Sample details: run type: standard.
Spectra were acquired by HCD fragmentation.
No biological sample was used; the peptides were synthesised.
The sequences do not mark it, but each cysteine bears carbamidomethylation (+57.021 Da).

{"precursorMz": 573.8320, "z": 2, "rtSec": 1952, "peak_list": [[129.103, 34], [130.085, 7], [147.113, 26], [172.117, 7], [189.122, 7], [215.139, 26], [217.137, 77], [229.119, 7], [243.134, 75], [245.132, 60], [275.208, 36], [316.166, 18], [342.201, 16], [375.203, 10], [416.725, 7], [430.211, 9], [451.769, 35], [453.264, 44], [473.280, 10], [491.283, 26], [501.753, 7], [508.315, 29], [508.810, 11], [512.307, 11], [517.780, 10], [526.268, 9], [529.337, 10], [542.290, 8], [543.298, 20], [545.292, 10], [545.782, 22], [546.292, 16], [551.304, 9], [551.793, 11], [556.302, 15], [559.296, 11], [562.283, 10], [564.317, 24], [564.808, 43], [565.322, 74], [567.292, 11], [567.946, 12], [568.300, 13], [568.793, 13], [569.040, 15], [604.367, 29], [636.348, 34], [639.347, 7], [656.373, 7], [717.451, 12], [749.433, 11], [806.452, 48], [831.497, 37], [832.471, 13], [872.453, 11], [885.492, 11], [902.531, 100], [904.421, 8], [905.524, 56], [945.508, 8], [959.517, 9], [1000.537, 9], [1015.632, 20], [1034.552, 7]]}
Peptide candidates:
#1 MLANLLSEKK	99%
Chemical formula: C50H91N13O15S
Monoisotopic mass: 1145.6478 Da
Backbone bonds with an ion: 8 of 9
Measured neutral mass: 1145.649 Da
Residues the ladder does not order: S7-E8
Ions assigned: 129.103 -> y1-H2O, 130.085 -> y1-NH3, 147.113 -> y1, 217.137 -> a2, 245.132 -> b2, 275.208 -> y2, 316.166 -> b3, 430.211 -> b4, 451.769 -> y8++, 491.283 -> y4, 508.315 -> y9++, 526.268 -> b5-NH3, 543.298 -> b5, 565.322 -> parent-NH3++, 604.367 -> y5, 639.347 -> b6-NH3, 656.373 -> b6, 717.451 -> y6, 831.497 -> y7, 872.453 -> b8, 902.531 -> y8, 1000.537 -> b9